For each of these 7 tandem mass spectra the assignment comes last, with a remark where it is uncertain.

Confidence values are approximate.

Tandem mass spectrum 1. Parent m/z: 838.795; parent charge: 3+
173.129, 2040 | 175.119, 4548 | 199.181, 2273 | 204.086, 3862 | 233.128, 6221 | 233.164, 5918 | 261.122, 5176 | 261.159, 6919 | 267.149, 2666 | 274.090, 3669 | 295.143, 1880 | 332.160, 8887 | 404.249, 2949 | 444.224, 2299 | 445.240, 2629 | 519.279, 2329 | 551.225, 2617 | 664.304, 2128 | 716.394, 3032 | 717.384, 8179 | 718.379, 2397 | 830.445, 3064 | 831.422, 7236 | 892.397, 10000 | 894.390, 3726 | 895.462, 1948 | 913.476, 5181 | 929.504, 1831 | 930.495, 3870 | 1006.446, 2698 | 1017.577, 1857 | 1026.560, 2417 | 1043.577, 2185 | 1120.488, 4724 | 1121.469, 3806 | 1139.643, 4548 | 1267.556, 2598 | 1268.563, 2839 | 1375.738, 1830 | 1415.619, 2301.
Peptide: LLPAFQTPTGIPYALVNPTN[Deamidated]GISK via the M+1 peak (confidence 0.85)
Modifications: deamidation on N20; Monoisotopic mass: 2512.3577 Da; Share of listed intensity explained: 35%; Bond coverage: 8 of 23; Precursor neutral mass: 2513.363 Da (M+1 peak); Order not shown by the fragments: L1-G10, P12-A14, P18-T19, G21-K24
Labelled peaks: a2+ (199.181), int. PYA (332.160), y4+ (404.249), int. PAFQ (444.224), y5+ (519.279), y7+ (717.384), y8+ (831.422), y9-NH3+ (913.476), y9+ (930.495), b10+ (1026.560), y10+ (1043.577), b11+ (1139.643)

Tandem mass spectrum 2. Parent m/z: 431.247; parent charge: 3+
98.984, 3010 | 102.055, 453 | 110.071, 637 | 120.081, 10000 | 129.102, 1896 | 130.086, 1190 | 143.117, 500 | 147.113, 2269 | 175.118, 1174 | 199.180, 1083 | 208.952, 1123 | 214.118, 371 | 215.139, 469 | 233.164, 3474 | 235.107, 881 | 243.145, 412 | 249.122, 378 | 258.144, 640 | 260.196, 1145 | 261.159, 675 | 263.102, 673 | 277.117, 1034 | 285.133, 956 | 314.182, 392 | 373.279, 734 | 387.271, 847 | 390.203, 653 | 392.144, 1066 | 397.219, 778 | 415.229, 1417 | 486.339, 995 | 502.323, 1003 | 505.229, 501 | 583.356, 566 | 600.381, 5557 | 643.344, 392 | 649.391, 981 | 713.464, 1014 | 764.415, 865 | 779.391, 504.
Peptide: NKATLDFELIK (confidence 0.75)
Precursor neutral mass: 1290.719 Da
Labelled peaks: immonium E (102.055), immonium F (120.081), y1-H2O+ (129.102), y1-NH3+ (130.086), y1+ (147.113), int. TL (215.139), int. DF-CO (235.107), b2+ (243.145), int. FE-CO (249.122), y2+ (260.196), int. DF (263.102), int. FE (277.117), b3+ (314.182), y3+ (373.279), int. FEL (390.203), int. DFE (392.144), b4-H2O+ (397.219), b4+ (415.229), y4+ (502.323), int. LDFE (505.229), b6+ (643.344), y5+ (649.391), y6+ (764.415)

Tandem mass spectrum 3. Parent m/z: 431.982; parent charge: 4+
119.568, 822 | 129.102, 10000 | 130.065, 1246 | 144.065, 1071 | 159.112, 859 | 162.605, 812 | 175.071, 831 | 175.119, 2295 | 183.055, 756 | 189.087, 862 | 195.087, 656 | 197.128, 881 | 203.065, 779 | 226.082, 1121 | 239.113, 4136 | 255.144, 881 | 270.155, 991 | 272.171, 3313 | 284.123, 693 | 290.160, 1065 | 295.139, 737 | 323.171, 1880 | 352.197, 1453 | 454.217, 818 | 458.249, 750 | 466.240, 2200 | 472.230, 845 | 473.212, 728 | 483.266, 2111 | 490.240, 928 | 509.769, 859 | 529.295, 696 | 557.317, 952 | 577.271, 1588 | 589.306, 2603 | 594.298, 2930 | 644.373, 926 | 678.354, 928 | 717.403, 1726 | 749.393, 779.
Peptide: HTLNQIDSVKVW[Dioxidation]PR (confidence 0.90)
Modifications: dioxidation on W12; Monoisotopic mass: 1723.9006 Da; Share of listed intensity explained: 48%; Bond coverage: 10 of 13; Protein match: Alpha-2-HS-glycoprotein (AHSG, P12763); Precursor neutral mass: 1723.899 Da; Order not shown by the fragments: H1-T2, D7-V9
Labelled peaks: int. DS-CO (175.071), y1+ (175.119), int. DS (203.065), b2+ (239.113), y2-NH3+ (255.144), y2+ (272.171), b3+ (352.197), b4+ (466.240), y3-H2O+ (472.230), y3-NH3+ (473.212), y3+ (490.240), y8++ (509.769), b5-NH3+ (577.271), y4+ (589.306), b5+ (594.298), y11-H2O++ (678.354), y5+ (717.403)

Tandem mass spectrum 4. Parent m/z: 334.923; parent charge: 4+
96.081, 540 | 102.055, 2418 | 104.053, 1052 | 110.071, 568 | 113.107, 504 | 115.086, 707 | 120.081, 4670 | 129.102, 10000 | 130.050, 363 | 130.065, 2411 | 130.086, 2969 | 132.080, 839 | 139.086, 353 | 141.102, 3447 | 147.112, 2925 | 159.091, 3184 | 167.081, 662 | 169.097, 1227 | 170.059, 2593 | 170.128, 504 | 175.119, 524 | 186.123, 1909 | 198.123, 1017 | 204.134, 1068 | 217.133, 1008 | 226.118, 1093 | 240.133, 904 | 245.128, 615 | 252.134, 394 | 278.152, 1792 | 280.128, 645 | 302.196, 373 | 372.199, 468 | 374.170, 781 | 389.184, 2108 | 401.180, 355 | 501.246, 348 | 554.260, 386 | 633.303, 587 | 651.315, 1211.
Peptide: GKWEK[Carbamidomethyl]PFEMK (confidence 0.70)
Precursor neutral mass: 1335.663 Da
Labelled peaks: immonium E (102.055), immonium M (104.053), immonium F (120.081), y1-H2O+ (129.102), y1-NH3+ (130.086), y1+ (147.112), immonium W (159.091), b2-NH3+ (169.097), b2+ (186.123), int. PF-CO (217.133), int. PF (245.128), y2+ (278.152), b3+ (372.199), int. PFE (374.170), y3-H2O+ (389.184), b4+ (501.246), y4+ (554.260), y5-H2O+ (633.303), y5+ (651.315)

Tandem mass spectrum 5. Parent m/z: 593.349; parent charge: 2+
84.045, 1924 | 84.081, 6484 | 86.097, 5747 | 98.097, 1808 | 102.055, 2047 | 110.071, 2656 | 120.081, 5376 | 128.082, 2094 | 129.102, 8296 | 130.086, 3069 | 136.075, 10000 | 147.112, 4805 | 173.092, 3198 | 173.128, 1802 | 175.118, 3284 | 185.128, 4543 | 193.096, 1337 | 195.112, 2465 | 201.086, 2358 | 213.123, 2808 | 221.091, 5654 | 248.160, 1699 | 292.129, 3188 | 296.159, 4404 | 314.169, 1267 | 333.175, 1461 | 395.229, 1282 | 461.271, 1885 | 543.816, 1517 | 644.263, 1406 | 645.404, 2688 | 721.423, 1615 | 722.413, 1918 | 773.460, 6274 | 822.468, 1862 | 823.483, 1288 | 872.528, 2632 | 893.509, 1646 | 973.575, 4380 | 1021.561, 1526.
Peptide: [Delta:H(2)C(2)]-VSTVQQLTKR (confidence 0.35)
Precursor neutral mass: 1184.683 Da
Labelled peaks: immonium Q-NH3 (84.045), immonium K-NH3 (84.081), immonium L/I (86.097), a1+ (98.097), y1+ (175.118), a2+ (185.128), b2-H2O+ (195.112), b2+ (213.123), b3-H2O+ (296.159), b3+ (314.169), b4-H2O+ (395.229), y5+ (645.404), y6+ (773.460), y7+ (872.528), y8+ (973.575)

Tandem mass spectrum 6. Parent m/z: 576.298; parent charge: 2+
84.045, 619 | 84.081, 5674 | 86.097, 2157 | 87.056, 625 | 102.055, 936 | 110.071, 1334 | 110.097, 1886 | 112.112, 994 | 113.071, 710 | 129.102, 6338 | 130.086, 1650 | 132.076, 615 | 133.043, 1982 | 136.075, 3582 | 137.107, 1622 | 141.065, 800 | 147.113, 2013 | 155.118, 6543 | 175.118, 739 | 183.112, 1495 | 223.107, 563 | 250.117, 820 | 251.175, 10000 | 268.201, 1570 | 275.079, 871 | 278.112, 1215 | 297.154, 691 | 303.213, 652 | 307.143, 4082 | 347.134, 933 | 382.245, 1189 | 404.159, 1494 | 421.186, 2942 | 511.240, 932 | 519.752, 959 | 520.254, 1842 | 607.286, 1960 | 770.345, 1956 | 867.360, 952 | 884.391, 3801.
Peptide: [Delta:H(2)C(2)]-LKNYSVNC[Carbamidomethyl]K (confidence 0.65)
Precursor neutral mass: 1150.581 Da
Labelled peaks: immonium K-NH3 (84.081), immonium L/I (86.097), immonium N (87.056), a1+ (112.112), y1-H2O+ (129.102), y1-NH3+ (130.086), immonium C(cam) (133.043), immonium Y (136.075), y1+ (147.113), int. NY-CO (250.117), b2-NH3+ (251.175), b2+ (268.201), int. NC[Carbamidomethyl] (275.079), int. NY (278.112), y2+ (307.143), b3+ (382.245), y3-NH3+ (404.159), y3+ (421.186), y4+ (520.254), y5+ (607.286), y6+ (770.345), y7-NH3+ (867.360), y7+ (884.391)

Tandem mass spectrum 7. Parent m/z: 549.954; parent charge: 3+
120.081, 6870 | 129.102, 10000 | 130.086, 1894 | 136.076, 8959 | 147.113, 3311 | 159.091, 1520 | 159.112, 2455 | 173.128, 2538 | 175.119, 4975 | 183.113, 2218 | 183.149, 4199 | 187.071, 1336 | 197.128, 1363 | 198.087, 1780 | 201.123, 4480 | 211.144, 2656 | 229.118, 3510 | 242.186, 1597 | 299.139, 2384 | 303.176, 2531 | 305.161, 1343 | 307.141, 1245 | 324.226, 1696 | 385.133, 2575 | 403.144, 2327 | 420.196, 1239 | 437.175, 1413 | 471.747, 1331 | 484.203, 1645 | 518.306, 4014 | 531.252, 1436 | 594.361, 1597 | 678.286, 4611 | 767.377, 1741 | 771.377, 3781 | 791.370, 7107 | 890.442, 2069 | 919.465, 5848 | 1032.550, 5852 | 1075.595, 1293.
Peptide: IDADTVLKIEEMNR via the M+1 peak (confidence 0.99)
Modifications: none; Monoisotopic mass: 1645.8345 Da; Share of listed intensity explained: 32%; Bond coverage: 7 of 13; Precursor neutral mass: 1646.840 Da (M+1 peak); Order not shown by the fragments: A3-V6, E10-N13
Labelled peaks: y1+ (175.119), a2+ (201.123), b2+ (229.118), int. DADT (403.144), y5+ (678.286), y13++ (767.377), y6+ (791.370), y7+ (919.465), y8+ (1032.550)

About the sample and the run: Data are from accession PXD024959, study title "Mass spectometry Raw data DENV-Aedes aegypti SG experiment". Species listed for the study: Aedes aegypti and Dengue virus. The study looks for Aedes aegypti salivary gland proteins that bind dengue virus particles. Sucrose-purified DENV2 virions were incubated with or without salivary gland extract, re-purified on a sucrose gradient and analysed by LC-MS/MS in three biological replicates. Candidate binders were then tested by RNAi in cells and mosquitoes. Enzyme: trypsin.